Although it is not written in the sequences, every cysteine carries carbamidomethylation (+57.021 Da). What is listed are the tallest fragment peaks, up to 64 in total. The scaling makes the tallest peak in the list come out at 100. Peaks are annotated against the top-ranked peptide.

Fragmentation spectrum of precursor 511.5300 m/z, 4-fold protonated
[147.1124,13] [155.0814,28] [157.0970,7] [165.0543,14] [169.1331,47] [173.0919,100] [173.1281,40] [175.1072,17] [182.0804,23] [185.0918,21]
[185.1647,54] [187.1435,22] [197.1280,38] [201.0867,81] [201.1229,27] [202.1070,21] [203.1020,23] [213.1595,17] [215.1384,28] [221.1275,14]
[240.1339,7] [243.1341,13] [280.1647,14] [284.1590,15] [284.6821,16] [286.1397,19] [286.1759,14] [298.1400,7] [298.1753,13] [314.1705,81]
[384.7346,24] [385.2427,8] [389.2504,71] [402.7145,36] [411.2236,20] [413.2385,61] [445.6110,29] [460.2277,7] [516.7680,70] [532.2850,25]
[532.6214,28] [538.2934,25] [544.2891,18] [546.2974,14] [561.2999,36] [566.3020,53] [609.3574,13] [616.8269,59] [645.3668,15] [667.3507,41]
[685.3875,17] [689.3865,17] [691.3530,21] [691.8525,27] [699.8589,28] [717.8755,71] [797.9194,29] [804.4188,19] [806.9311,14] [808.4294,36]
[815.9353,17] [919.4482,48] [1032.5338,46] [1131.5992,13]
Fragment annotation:
mz,ion
147.1124,y1
389.2504,y2
561.2999,y4
689.3865,y5
804.4188,y6
402.7145,y6^2+
919.4482,y7
460.2277,y7^2+
1032.5338,y8
516.7680,y8^2+
1131.5992,y9
566.3020,y9^2+
616.8269,y10^2+
667.3507,y11^2+
717.8755,y12^2+
815.9353,y14^2+
544.2891,y14^3+
201.0867,b2
314.1705,b3
413.2385,b4
609.3574,b6
806.9311,y14-H2O^2+
173.0919,a2
286.1759,a3
385.2427,a4
169.1331,int VP-CO
173.1281,int VT-CO
175.1072,int TT-CO
185.0918,int TT-H2O
185.1647,int IV-CO
197.1280,int VP
201.1229,int VT
203.1020,int TT
213.1595,int IV
215.1384,int EI-CO
243.1341,int EI
280.1647,int PVT-H2O
298.1753,int PVT
Peptide call: AEIVPVTTTVLDDKGDK(+114.04)K (secure)
Modified residues: a diglycine remnant of ubiquitin on K17; Molecular formula: C88H151N23O32; Monoisotopic mass: 2042.0895 Da; Error: +0.7 ppm; Backbone bonds with an ion: 14 of 17; Organism: Mus musculus; Measured neutral mass: 2042.091 Da

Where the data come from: The sample derives from Mus musculus. Proteolysis: trypsin. Fragmentation was carried out by HCD, with Q Exactive as the instrument.